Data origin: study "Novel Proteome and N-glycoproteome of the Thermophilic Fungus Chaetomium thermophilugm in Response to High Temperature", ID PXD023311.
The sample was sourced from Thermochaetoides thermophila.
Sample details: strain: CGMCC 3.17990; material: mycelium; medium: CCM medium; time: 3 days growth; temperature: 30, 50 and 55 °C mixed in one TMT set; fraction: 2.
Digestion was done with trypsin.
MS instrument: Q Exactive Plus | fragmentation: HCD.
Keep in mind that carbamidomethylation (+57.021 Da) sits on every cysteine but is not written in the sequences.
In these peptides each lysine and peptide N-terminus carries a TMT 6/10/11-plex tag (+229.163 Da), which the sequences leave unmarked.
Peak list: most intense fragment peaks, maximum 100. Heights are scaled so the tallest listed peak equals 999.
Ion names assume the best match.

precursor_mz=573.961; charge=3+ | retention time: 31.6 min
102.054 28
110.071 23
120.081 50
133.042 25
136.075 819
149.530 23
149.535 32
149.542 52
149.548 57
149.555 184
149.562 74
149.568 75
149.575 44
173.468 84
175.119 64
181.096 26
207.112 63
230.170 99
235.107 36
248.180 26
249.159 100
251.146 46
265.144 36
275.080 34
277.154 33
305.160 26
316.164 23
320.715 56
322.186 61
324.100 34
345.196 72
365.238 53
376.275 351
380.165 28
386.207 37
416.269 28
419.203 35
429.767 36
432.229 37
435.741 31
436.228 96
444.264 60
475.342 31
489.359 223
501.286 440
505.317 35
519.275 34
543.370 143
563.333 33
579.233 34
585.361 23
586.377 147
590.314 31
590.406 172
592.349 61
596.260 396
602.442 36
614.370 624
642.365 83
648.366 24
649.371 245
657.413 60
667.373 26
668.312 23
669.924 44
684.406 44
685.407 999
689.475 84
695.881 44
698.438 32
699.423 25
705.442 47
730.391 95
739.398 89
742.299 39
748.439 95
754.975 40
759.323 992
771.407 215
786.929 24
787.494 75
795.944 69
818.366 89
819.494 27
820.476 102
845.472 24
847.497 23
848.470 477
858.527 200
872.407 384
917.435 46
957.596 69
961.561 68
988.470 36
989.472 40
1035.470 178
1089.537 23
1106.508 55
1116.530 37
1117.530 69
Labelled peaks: 175.119 (y1), 322.186 (y2), 436.228 (y3), 596.260 (y4), 759.323 (y5), 380.165 (y5 2+), 872.407 (y6), 1035.470 (y7), 1106.508 (y8), 345.196 (b1), 444.264 (b2), 501.286 (b3), 614.370 (b4), 685.407 (b5), 848.470 (b6), 961.561 (b7), 305.160 (y2-NH3), 419.203 (y3-NH3), 579.233 (y4-NH3), 742.299 (y5-NH3), 416.269 (a2), 586.377 (a4), 657.413 (a5), 820.476 (a6), 207.112 (int(AY-CO)), 235.107 (int(AY)), 249.159 (int(YL-CO)), 275.080 (int(CN)), 277.154 (int(YL)), 324.100 (int(YC)), 120.081 (immonium F), 133.042 (immonium C(cam)), 136.075 (immonium Y), 230.170 (intact tag)
Best hit: DVGIAYLYCNFR
Certainty: very high, 99%
Modified residues: only the fixed ones
Elemental formula: C76[13C]4H119N18[15N]O21S
Theoretical neutral mass: 1718.8653 Da
Backbone bonds with an ion: 11 of 11
Precursor neutral mass: 1718.861 Da
Order not shown by the fragments: none